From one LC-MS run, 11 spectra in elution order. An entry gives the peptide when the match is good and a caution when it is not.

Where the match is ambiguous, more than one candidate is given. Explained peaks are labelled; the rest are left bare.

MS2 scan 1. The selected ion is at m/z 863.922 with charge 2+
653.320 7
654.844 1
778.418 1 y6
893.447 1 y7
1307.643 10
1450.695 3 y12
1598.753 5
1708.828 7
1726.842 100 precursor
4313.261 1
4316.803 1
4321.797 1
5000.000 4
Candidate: LYNAEDKDRPYTNK (confidence 60%) or something else (confidence 40%)

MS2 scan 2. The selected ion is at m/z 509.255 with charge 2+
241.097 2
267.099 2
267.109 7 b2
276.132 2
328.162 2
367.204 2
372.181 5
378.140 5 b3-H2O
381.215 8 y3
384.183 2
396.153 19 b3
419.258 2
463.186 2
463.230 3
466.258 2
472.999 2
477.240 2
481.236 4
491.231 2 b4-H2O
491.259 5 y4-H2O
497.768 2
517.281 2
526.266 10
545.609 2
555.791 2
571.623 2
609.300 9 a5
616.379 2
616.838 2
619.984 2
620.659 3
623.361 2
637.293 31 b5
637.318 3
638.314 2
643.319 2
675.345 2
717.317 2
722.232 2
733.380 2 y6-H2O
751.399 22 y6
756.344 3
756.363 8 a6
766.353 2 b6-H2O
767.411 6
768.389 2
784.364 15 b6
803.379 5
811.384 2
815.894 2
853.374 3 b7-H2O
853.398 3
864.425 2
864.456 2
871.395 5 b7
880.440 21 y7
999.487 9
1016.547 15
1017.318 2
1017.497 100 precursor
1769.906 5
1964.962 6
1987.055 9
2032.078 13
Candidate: HEELQFSK (confidence 99%)
Modifications: none | Share of listed intensity explained: 62%

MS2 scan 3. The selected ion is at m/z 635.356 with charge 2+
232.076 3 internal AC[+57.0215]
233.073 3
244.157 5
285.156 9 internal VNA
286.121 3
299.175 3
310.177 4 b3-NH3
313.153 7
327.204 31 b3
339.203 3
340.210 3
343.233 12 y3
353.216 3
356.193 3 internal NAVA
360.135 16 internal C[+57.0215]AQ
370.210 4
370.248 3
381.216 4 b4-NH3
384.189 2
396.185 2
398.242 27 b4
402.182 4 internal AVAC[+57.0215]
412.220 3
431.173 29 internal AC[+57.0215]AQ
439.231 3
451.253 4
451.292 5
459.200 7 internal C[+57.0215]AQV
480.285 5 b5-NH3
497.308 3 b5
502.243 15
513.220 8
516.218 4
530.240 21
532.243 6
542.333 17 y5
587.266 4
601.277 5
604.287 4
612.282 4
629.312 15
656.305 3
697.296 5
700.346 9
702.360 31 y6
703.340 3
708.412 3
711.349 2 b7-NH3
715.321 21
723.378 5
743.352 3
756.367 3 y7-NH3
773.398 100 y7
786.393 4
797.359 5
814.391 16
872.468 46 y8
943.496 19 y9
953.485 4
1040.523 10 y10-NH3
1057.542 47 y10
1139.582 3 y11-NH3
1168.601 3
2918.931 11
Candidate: LVNAVAC[+57.0215]AQVPK (confidence 99%)
Modifications: carbamidomethylation on C7 | Share of listed intensity explained: 64%

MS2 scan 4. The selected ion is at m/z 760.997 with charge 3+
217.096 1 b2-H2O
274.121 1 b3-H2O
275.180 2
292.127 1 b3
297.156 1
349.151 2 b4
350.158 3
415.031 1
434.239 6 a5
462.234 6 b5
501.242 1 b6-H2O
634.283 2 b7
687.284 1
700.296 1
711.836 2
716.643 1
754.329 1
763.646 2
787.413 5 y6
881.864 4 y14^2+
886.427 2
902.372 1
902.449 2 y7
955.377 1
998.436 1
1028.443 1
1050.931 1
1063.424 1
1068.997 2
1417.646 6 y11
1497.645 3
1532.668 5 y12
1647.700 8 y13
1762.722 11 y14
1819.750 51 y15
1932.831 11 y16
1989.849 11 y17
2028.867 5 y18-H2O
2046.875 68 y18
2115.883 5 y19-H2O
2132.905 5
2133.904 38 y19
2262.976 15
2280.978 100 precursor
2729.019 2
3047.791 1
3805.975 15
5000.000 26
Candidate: FSGGLGDDDDREDDNQAWLR (confidence 99%)
Modifications: none | Share of listed intensity explained: 79%

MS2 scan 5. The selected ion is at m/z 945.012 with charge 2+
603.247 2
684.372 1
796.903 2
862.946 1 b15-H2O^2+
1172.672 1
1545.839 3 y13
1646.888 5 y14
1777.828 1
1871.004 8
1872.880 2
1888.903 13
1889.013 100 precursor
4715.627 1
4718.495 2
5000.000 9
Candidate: EITKEDEEKIVESVLK (confidence 60%) or something else (confidence 40%)

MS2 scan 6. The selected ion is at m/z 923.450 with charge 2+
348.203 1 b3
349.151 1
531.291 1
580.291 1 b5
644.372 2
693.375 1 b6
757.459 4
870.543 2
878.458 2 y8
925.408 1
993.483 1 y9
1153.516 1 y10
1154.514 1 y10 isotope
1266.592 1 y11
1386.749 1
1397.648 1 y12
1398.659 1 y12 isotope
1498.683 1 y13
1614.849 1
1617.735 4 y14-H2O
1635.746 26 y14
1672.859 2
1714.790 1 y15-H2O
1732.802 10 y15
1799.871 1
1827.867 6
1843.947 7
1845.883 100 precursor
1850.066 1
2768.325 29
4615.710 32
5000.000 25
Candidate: IPHTMIC[+57.0215]DSMAGLLMR (confidence 99%)
Modifications: carbamidomethylation on C7 | Share of listed intensity explained: 57%

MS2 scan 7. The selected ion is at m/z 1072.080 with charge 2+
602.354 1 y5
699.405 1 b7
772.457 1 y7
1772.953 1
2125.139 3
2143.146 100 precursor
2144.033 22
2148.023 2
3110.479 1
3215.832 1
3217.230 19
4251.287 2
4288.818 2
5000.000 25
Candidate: KLGGTIEDTELVDGLVLDQK (confidence 60%) or something else (confidence 40%)

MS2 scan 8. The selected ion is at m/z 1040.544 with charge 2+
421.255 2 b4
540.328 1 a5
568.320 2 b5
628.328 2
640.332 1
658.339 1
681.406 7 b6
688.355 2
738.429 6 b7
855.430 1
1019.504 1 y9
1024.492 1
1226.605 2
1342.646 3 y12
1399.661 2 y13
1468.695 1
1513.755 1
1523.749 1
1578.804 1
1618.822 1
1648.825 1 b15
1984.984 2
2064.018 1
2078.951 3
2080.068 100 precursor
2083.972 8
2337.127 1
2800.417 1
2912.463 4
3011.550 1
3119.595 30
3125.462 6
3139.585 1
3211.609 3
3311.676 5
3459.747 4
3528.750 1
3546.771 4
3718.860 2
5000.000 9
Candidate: HGIIFIGPPEQAMWALGDK (confidence 90%)
Modifications: none | Share of listed intensity explained: 55%

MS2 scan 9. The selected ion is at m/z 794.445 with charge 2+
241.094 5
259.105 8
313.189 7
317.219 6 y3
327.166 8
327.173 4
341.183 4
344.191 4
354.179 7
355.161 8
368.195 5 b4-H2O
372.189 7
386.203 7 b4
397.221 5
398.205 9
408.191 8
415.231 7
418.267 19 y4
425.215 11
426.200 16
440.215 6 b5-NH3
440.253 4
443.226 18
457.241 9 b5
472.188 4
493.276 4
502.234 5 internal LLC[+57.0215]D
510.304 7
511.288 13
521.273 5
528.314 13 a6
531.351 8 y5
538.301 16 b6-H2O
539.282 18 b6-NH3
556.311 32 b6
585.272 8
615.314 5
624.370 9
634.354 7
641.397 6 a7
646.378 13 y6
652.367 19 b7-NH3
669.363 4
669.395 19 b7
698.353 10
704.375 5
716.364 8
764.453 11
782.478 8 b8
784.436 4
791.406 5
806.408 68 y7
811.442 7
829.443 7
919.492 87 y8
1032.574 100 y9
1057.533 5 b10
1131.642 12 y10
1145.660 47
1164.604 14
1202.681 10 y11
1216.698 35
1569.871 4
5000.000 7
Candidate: ANSLAVLLC[+57.0215]DITIGK (confidence 99%)
Modifications: carbamidomethylation on C9 | Share of listed intensity explained: 57%

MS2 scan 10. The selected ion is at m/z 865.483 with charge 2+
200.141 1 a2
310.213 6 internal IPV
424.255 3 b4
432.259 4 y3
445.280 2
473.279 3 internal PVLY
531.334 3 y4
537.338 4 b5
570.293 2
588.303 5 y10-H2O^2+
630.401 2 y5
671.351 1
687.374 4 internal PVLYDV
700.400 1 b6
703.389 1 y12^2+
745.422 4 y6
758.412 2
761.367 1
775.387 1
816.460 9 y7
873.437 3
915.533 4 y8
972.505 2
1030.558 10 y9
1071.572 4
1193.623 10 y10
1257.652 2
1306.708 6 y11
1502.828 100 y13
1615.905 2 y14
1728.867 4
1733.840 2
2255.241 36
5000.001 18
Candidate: NIPVLYDVADVVWVK (confidence 99%)
Modifications: none | Share of listed intensity explained: 70%

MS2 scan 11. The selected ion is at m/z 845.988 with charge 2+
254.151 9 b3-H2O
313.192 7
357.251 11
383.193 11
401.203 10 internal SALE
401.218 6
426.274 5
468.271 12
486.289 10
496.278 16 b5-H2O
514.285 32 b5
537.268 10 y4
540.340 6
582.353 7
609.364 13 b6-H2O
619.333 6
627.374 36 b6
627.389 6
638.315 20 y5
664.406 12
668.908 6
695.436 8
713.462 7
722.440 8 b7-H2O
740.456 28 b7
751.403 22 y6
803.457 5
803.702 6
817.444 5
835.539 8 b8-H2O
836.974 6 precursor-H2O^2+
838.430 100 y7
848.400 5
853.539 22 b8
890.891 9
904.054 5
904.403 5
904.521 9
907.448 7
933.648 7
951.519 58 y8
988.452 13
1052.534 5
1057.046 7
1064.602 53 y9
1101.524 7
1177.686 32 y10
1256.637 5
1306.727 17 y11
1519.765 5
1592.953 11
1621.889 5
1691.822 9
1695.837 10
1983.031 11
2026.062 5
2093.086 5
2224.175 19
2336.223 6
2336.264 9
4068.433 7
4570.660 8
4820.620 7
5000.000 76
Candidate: LSALELLLSITNEFK (confidence 99%)
Modifications: none | Share of listed intensity explained: 55%

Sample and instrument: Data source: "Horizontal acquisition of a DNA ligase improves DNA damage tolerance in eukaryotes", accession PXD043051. In terms of species, the sample is from Adineta vaga. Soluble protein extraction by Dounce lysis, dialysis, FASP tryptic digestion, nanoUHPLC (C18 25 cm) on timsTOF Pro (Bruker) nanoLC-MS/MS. The sample: material: whole animal soluble protein extract. Protease: trypsin. Run on timsTOF Pro.